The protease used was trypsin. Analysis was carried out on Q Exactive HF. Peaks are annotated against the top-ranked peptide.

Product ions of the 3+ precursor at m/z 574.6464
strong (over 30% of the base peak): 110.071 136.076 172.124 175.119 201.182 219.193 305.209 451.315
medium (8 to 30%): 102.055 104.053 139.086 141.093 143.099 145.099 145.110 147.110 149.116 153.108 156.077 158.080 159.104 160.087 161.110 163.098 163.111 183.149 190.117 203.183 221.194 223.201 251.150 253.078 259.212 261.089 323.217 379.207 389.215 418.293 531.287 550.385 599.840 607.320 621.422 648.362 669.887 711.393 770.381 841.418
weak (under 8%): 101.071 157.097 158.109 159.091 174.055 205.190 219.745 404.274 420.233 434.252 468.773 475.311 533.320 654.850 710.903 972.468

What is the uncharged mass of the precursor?
With 1.00728 as the proton mass, (m/z − 1.00728) × 3 = 1720.917 Da.

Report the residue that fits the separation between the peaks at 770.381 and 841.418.
The gap comes to 71.037. The residue that fits is alanine (A), residue mass 71.037.

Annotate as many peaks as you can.
  451.32 y1
  550.39 y2
  621.42 y3
  251.15 b2
  379.21 b3
  607.32 b5
  770.38 b6
  841.42 b7
  972.47 b8
  101.07 Q immonium
  102.06 E immonium
  104.05 M immonium
  110.07 H immonium
  136.08 Y immonium

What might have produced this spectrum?
LHQVEYAMEAVK[+304.2054]
Est. probability: 99%

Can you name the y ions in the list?
y1, y2 and y3.